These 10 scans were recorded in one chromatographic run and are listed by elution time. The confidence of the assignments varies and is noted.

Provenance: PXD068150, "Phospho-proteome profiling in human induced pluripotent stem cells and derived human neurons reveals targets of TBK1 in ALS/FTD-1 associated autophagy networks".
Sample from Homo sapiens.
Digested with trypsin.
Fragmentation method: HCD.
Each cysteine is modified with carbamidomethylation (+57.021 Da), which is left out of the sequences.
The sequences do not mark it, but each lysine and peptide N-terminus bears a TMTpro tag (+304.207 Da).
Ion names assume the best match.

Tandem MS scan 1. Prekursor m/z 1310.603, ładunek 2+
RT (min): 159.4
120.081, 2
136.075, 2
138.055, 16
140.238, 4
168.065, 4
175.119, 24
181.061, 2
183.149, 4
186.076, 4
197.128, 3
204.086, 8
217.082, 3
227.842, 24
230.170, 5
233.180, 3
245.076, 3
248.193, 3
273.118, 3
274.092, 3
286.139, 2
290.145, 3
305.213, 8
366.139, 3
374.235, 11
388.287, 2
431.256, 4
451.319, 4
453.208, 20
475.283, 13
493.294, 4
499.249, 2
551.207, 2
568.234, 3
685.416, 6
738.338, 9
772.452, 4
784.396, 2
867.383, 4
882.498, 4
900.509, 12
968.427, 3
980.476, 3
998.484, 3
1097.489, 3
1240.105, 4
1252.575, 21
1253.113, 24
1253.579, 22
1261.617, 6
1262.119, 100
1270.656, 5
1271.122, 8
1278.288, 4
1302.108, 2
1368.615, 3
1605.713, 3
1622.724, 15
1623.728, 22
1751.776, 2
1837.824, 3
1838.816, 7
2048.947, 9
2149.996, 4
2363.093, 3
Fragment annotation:
175.119 → y1
290.145 → y2
453.208 → y3
568.234 → y4
738.338 → y6
867.383 → y7
968.427 → y8
1252.575 → y11
1622.724 → y15
493.294 → b2
998.484 → b6
273.118 → y2-NH3
551.207 → y4-NH3
475.283 → b2-H2O
685.416 → b4-H2O
772.452 → b5-H3PO4
900.509 → b6-H3PO4
980.476 → b6-H2O
1270.656 → b10-H3PO4
2149.996 → b18-H2O
1261.617 → precursor-H3PO4²⁺
286.139 → int(GLD)
136.075 → imm(Y)
305.213 → whole tag
1253.579 → y11 iso1
1623.728 → y15 iso1
Interpretation: STPLS[+79.9663]QPSAN[+0.9840]GVQTEGLDYDR
How sure: 0.90
Also possible: none found
Mods: phosphorylation on S5 and deamidation on N10
Bond coverage: 10 of 20

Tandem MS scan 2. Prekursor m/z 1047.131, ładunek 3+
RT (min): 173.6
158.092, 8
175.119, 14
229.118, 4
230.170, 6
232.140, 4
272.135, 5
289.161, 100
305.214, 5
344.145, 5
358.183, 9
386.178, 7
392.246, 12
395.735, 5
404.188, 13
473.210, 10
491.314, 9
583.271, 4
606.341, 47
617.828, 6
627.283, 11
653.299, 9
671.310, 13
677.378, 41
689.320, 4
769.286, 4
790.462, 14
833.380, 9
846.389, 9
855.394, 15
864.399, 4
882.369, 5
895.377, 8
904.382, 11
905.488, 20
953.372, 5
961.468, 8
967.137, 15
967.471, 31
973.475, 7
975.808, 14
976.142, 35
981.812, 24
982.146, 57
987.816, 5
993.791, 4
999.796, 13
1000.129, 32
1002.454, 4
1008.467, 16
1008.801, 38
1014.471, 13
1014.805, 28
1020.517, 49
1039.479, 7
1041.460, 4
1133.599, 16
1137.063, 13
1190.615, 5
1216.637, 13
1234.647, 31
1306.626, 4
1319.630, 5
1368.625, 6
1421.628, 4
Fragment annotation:
175.119 → y1
232.140 → y2
289.161 → y3
404.188 → y4
769.286 → y7
953.372 → y18²⁺
392.246 → b1
491.314 → b2
606.341 → b3
677.378 → b4
790.462 → b5
905.488 → b6
1020.517 → b7
1133.599 → b8
1234.647 → b9
158.092 → y1-NH3
272.135 → y3-NH3
386.178 → y4-H2O
473.210 → y5-H2O
671.310 → y7-H3PO4
904.382 → y18-H3PO4²⁺
1216.637 → b9-H2O
1137.063 → b20-H3PO4²⁺
1014.471 → precursor-H3PO4³⁺
1041.460 → precursor-NH3³⁺
229.118 → int(LD)
344.145 → int(LDD)
583.271 → int(PPSTAE)
305.214 → whole tag
1014.805 → precursor-H3PO4³⁺ iso1
Interpretation: SVDALDDLTPPSTAESGSRS[+79.9663]PT[+79.9663]SN[+0.9840]GGR
How sure: 0.90
Also possible: none found
Mods: phosphorylation on S20, phosphorylation on T22 and deamidation on N24
Bond coverage: 14 of 26

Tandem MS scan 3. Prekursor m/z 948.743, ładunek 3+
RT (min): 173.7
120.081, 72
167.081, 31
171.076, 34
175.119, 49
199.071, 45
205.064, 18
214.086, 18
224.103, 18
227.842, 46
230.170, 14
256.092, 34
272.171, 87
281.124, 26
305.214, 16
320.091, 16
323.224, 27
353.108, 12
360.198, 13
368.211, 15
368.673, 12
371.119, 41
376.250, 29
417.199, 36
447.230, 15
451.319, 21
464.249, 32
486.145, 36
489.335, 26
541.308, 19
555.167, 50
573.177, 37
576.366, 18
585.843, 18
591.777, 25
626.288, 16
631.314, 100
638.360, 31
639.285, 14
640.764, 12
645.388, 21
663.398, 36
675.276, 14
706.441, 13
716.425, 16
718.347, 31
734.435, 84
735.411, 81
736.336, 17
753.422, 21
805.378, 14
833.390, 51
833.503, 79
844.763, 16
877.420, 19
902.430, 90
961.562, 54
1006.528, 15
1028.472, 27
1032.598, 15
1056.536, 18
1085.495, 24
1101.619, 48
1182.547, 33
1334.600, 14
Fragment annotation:
175.119 → y1
360.198 → y3
447.230 → y4
631.314 → y6
718.347 → y7
805.378 → y8
902.430 → y9
640.764 → y13²⁺
376.250 → b1
489.335 → b2
576.366 → b3
663.398 → b4
734.435 → b5
833.503 → b6
961.562 → b7
1032.598 → b8
1028.472 → y11-H3PO4
1085.495 → y12-H3PO4
1182.547 → y13-H3PO4
591.777 → y13-H3PO4²⁺
675.276 → y14-H3PO4²⁺
645.388 → b4-H2O
716.425 → b5-H2O
1101.619 → b9-H3PO4
706.441 → a5
305.214 → whole tag
Interpretation: ALSSAVQAS[+79.9663]PTS[+79.9663]PGGS[+79.9663]PSSPSSGQR
How sure: 0.95
Also possible: none found
Mods: phosphorylation on S9, phosphorylation on S12 and phosphorylation on S16
Bond coverage: 16 of 24

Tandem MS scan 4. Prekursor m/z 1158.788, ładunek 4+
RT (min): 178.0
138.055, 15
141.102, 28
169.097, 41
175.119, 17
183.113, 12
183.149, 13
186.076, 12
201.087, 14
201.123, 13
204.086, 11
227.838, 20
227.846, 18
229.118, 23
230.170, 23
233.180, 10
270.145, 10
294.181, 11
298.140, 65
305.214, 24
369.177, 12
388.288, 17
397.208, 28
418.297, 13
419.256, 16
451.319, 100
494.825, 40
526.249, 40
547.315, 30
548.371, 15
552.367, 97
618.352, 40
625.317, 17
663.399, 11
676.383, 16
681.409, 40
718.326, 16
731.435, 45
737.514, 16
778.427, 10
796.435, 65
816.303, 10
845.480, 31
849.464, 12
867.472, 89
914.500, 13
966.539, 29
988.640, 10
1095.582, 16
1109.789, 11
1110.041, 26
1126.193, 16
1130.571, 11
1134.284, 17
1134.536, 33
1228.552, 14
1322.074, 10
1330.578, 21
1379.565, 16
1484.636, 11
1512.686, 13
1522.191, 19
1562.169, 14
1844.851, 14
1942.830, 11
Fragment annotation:
451.319 → y1
552.367 → y2
681.409 → y3
796.435 → y4
867.472 → y5
966.539 → y6
1095.582 → y7
419.256 → b1
547.315 → b2
618.352 → b3
731.435 → b4
845.480 → b5
1379.565 → b23²⁺
1484.636 → b25²⁺
663.399 → y3-H2O
778.427 → y4-H2O
849.464 → y5-H2O
1844.851 → y33-H3PO4²⁺
914.500 → b6-H3PO4
1330.578 → b23-H3PO4²⁺
1562.169 → b27-NH3²⁺
141.102 → int(AP-CO)
169.097 → int(AP)
201.087 → int(AE)
201.123 → int(EV-CO)
229.118 → int(EV)
270.145 → int(PTA)
298.140 → int(PAE)
369.177 → int(APAE)
397.208 → int(PAEV)
526.249 → int(PAEVE)
625.317 → int(PAEVEV)
305.214 → whole tag
Interpretation: NQALNS[+79.9663]T[+79.9663]N[+0.9840]GELNADDPTAGHSNAPITAPAEVEVADETK picked at isotope +1
How sure: 0.65
Also possible: NQALNS[+79.9663]T[+79.9663]NGELN[+0.9840]ADDPTAGHSNAPITAPAEVEVADETK picked at isotope +1 [0.15]; NQALNS[+79.9663]T[+79.9663]NGELNADDPTAGHSN[+0.9840]APITAPAEVEVADETK picked at isotope +1 [0.10]

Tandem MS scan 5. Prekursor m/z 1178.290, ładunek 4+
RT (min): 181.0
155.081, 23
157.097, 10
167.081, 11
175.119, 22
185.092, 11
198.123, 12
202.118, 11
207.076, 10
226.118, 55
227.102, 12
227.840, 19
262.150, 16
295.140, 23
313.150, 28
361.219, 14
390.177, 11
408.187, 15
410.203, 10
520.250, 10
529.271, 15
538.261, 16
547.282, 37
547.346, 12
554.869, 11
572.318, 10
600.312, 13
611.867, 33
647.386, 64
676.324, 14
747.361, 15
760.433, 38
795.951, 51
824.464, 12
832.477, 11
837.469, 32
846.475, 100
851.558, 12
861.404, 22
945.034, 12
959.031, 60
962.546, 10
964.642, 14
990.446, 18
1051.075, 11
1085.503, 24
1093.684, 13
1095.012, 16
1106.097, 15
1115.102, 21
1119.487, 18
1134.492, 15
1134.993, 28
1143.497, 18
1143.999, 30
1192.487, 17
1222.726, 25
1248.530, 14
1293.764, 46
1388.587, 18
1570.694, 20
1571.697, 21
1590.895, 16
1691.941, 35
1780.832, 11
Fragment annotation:
175.119 → y1
262.150 → y2
361.219 → y3
547.282 → y5
676.324 → y6
747.361 → y7
861.404 → y8
990.446 → y9
1119.487 → y10
1248.530 → y11
851.558 → b2
964.642 → b3
1093.684 → b4
547.346 → b4²⁺
1222.726 → b5
611.867 → b5²⁺
1293.764 → b6
647.386 → b6²⁺
760.433 → b8²⁺
1590.895 → b9
795.951 → b9²⁺
1691.941 → b10
846.475 → b10²⁺
959.031 → b12²⁺
1051.075 → b14²⁺
1115.102 → b15²⁺
529.271 → y5-H2O
1388.587 → y13-H3PO4
1192.487 → y22-H3PO4²⁺
837.469 → b10-H2O²⁺
1106.097 → b15-H2O²⁺
155.081 → int(PG)
157.097 → int(PS-CO)
167.081 → int(PS-H2O)
185.092 → int(PS)
198.123 → int(PQ-CO)
226.118 → int(PQ)
227.102 → int(PE)
295.140 → int(QPS-H2O)
313.150 → int(QPS)
410.203 → int(PQPS)
538.261 → int(PQPSQ)
Interpretation: NKIEEAPEATPQPSQPGPS[+79.9663]S[+79.9663]PISLS[+79.9663]AEEENAEGEVSR
How sure: 0.45
Also possible: NKIEEAPEATPQPSQPGPSS[+79.9663]PIS[+79.9663]LS[+79.9663]AEEENAEGEVSR [0.35]; NKIEEAPEATPQPSQPGPS[+79.9663]SPIS[+79.9663]LS[+79.9663]AEEENAEGEVSR [0.10]
The peaks do not settle the modification site.

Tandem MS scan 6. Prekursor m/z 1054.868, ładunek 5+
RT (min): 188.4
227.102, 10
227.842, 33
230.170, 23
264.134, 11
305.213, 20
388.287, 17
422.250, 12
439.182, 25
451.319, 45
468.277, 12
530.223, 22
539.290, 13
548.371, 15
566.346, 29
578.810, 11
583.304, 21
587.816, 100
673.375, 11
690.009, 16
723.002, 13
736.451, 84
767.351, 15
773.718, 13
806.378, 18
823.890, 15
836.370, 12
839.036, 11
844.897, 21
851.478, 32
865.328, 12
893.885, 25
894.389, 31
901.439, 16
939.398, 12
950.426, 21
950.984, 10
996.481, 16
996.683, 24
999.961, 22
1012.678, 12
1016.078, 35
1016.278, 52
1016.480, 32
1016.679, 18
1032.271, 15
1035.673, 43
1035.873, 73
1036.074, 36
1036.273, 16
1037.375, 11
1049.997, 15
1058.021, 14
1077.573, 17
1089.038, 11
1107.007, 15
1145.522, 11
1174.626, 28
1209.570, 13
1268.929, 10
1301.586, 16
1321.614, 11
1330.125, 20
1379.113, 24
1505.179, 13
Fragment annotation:
451.319 → y1
566.346 → y2
736.451 → y4
468.277 → b1
583.304 → b2
865.328 → b4
1037.375 → b6
836.370 → b9²⁺
893.885 → b10²⁺
950.426 → b11²⁺
999.961 → b12²⁺
1107.007 → b14²⁺
1379.113 → b19²⁺
578.810 → y8-NH3²⁺
767.351 → b4-H3PO4
939.398 → b6-H3PO4
844.897 → b10-H3PO4²⁺
901.439 → b11-H3PO4²⁺
1058.021 → b14-H3PO4²⁺
1330.125 → b19-H3PO4²⁺
305.213 → whole tag
894.389 → b10²⁺ iso1
Interpretation: YDS[+79.9663]DGDKSDDLVVDVSNEDPAT[+79.9663]PRVS[+79.9663]PAHS[+79.9663]PPENGLDK
How sure: 0.85
Also possible: none found
Mods: phosphorylation on S3, phosphorylation on T22, phosphorylation on S26 and phosphorylation on S30
Bond coverage: 13 of 37

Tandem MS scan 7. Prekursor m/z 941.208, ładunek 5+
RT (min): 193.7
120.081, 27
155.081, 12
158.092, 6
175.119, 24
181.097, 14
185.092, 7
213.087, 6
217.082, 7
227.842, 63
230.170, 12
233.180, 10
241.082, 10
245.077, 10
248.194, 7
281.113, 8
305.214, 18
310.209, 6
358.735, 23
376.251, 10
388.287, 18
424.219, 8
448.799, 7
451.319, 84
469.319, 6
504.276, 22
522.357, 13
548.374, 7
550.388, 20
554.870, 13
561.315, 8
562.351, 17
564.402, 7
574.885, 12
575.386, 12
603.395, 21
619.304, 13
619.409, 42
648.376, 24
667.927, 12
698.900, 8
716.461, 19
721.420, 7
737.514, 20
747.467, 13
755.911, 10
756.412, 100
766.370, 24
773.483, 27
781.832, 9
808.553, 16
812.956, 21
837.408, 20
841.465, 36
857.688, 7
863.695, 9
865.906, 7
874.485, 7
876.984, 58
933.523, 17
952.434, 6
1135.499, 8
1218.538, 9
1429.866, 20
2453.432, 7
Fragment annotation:
175.119 → y1
504.276 → y4
619.304 → y5
766.370 → y6
837.408 → y7
952.434 → y8
737.514 → b1
469.319 → b3²⁺
562.351 → b5²⁺
648.376 → b7²⁺
698.900 → b8²⁺
756.412 → b9²⁺
812.956 → b10²⁺
841.465 → b11²⁺
876.984 → b12²⁺
933.523 → b13²⁺
158.092 → y1-NH3
1135.499 → y10-H3PO4
155.081 → int(GP)
185.092 → int(PS)
217.082 → int(DT)
245.077 → int(DE)
120.081 → imm(F)
305.214 → whole tag
Interpretation: KLSGEGDTDLGALSNDGS[+79.9663]DDGPSVM[+15.9949]DETS[+79.9663]NDAFDSLER picked at isotope +1
How sure: 0.25
Also possible: KLSGEGDTDLGALSNDGSDDGPS[+79.9663]VM[+15.9949]DETS[+79.9663]NDAFDSLER picked at isotope +1 [0.20]; KLSGEGDTDLGALSN[+0.9840]DGS[+79.9663]DDGPSVM[+15.9949]DETS[+79.9663]NDAFDSLER [0.15]; KLSGEGDTDLGALSNDGSDDGPSVM[+15.9949]DET[+79.9663]S[+79.9663]NDAFDSLER picked at isotope +1 [0.15]

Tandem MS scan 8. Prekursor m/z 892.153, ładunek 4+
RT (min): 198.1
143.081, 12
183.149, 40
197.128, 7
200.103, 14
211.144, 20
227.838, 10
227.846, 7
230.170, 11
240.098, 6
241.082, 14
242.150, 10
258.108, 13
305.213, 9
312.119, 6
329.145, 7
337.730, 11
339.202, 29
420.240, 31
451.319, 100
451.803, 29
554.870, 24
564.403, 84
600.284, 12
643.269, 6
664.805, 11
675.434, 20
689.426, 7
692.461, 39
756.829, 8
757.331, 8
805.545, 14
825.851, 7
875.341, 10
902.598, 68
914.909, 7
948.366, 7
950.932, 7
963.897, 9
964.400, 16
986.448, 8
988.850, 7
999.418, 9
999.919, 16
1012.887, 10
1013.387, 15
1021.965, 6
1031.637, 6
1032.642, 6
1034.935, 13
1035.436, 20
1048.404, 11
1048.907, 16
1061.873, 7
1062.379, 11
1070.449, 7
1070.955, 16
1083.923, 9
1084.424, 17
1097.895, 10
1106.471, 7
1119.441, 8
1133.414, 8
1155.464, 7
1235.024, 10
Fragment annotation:
451.319 → y1
564.403 → y2
692.461 → y3
805.545 → y4
902.598 → y5
451.803 → y5²⁺
1031.637 → y6
420.240 → b1
689.426 → b3
600.284 → b7²⁺
664.805 → b8²⁺
1061.873 → b14²⁺
675.434 → y3-NH3
756.829 → b10-H3PO4²⁺
948.366 → b13-H3PO4²⁺
988.850 → b13-NH3²⁺
1012.887 → b14-H3PO4²⁺
1048.404 → b15-H3PO4²⁺
1083.923 → b16-H3PO4²⁺
1119.441 → b17-H3PO4²⁺
143.081 → int(AA)
183.149 → int(PL-CO)
200.103 → int(AQ)
211.144 → int(PL)
240.098 → int(QE-H2O)
242.150 → int(LQ)
258.108 → int(QE)
329.145 → int(AQE)
339.202 → int(PLQ)
305.213 → whole tag
757.331 → b10-H3PO4²⁺ iso1
1013.387 → b14-H3PO4²⁺ iso1
1032.642 → y6 iso1
1048.907 → b15-H3PO4²⁺ iso1
1062.379 → b14²⁺ iso1
1084.424 → b16-H3PO4²⁺ iso1
Interpretation: DIRS[+79.9663]DVEES[+79.9663]DS[+79.9663]SEEAAAAQEPLQLK
How sure: 0.45
Also possible: DIRS[+79.9663]DVEES[+79.9663]DSS[+79.9663]EEAAAAQEPLQLK [0.40]
The peaks do not settle the modification site.

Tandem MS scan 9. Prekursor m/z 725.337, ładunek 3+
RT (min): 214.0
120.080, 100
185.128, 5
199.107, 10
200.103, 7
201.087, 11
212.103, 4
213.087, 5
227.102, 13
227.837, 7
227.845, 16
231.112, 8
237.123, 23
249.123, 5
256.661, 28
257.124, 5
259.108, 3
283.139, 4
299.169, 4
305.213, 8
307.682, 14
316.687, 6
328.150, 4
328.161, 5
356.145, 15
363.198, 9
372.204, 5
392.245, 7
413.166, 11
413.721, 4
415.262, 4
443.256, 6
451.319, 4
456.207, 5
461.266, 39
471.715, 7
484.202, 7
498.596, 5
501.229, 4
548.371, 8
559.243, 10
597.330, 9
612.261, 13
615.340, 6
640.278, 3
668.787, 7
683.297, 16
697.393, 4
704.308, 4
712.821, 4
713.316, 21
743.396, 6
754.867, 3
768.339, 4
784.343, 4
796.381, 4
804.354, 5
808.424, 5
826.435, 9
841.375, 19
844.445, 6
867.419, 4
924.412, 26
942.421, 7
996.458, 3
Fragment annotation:
237.123 → y2
392.245 → b1
559.243 → b2
713.316 → b4
841.375 → b5
942.421 → b6
461.266 → b2-H3PO4
615.340 → b4-H3PO4
743.396 → b5-H3PO4
844.445 → b6-H3PO4
924.412 → b6-H2O
185.128 → int(AL)
199.107 → int(TP)
200.103 → int(AQ)
201.087 → int(AE)
227.102 → int(PE)
257.124 → int(GAQ)
283.139 → int(PGQ)
328.150 → int(TPE)
328.161 → int(GAQA)
356.145 → int(PEE)
413.166 → int(PEEG)
456.207 → int(QTPE)
484.202 → int(PEEGA)
612.261 → int(PEEGAQ)
120.080 → imm(F)
305.213 → whole tag
Interpretation: SS[+79.9663]PGQTPEEGAQALAEFA
How sure: 0.90
Also possible: none found
Mods: phosphorylation on S2
Bond coverage: 6 of 17
Specificity: one end was not made by the enzyme

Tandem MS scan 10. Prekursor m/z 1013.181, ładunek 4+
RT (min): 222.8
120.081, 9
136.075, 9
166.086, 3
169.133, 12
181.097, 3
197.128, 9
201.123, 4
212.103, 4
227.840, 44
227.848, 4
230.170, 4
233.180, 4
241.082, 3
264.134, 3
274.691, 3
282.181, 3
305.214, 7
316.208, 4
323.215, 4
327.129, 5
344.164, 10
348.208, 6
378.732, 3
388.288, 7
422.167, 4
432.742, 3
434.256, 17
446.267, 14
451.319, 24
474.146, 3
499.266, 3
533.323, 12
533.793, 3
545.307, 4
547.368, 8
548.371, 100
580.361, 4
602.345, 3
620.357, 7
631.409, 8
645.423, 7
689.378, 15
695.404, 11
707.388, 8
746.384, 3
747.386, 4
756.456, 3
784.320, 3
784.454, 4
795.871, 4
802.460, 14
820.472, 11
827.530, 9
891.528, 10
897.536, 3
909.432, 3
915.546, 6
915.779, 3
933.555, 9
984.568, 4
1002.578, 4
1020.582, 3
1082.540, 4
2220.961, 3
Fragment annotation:
451.319 → y1
548.371 → y2
274.691 → y2²⁺
695.404 → y3
348.208 → y3²⁺
891.528 → y5
446.267 → y5²⁺
434.256 → b1
533.323 → b2
620.357 → b3
707.388 → b4
820.472 → b5
933.555 → b6
1020.582 → b7
631.409 → y3-CH4SO
316.208 → y3-CH4SO²⁺
827.530 → y5-CH4SO
602.345 → b3-H2O
689.378 → b4-H2O
802.460 → b5-H2O
915.546 → b6-H2O
1002.578 → b7-H2O
169.133 → int(PV-CO)
197.128 → int(PV)
201.123 → int(SL)
344.164 → int(PVM[+15.9949])
136.075 → imm(Y)
305.214 → whole tag
Interpretation: EVSSLLSYT[+79.9663]QDLTGDGDGEDGDGS[+79.9663]DT[+79.9663]PVM[+15.9949]PK
How sure: 0.15
Also possible: EVSSLLS[+79.9663]YTQDLTGDGDGEDGDGS[+79.9663]DT[+79.9663]PVM[+15.9949]PK [0.15]; EVSSLLS[+79.9663]YT[+79.9663]QDLTGDGDGEDGDGSDT[+79.9663]PVM[+15.9949]PK [0.10]; EVSSLLSYTQDLT[+79.9663]GDGDGEDGDGS[+79.9663]DT[+79.9663]PVM[+15.9949]PK [0.05]
The peaks do not settle the modification site.